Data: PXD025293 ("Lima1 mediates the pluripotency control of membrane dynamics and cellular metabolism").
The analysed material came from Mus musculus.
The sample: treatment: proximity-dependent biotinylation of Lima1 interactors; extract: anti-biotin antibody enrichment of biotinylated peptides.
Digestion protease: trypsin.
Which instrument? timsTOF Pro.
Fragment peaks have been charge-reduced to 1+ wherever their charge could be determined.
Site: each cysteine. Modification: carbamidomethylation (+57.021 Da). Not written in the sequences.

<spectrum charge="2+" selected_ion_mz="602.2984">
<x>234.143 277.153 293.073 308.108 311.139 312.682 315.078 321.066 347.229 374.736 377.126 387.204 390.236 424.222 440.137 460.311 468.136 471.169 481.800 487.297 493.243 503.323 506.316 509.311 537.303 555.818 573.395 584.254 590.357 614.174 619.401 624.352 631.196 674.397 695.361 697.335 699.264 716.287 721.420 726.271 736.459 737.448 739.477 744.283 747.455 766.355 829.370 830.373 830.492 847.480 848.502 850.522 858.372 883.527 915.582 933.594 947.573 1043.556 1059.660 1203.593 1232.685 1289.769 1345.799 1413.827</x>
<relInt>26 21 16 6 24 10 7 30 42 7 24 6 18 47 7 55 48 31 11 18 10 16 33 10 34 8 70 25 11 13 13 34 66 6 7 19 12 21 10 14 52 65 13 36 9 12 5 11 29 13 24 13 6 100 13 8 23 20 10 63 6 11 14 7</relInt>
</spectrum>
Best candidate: CCFYLLISK
Match probability: 99%
Modifications: only the fixed ones | Elemental formula: C55H86N12O14S2 | Bond coverage: 7 of 8 | Source protein: BRCA2 and CDKN1A-interacting protein (Bccip, Q9CWI3) | Measured neutral mass: 1202.582 Da | Residues the ladder does not order: S8-K9
Explained peaks:
- y2, 234.143
- int YL, 277.153
- a2, 293.073
- int FY, 311.139
- b2, 321.066
- y3, 347.229
- int YLL, 390.236
- int FYL, 424.222
- a3, 440.137
- y4, 460.311
- b3, 468.136
- int CFY, 471.169
- int YLLI, 503.323
- int FYLL, 537.303
- y5, 573.395
- int CFYL, 584.254
- b4, 631.196
- a5, 716.287
- b5-H2O, 726.271
- y6, 736.459
- b5, 744.283
- y7, 883.527
- y8, 1043.556
- precursor, 1203.593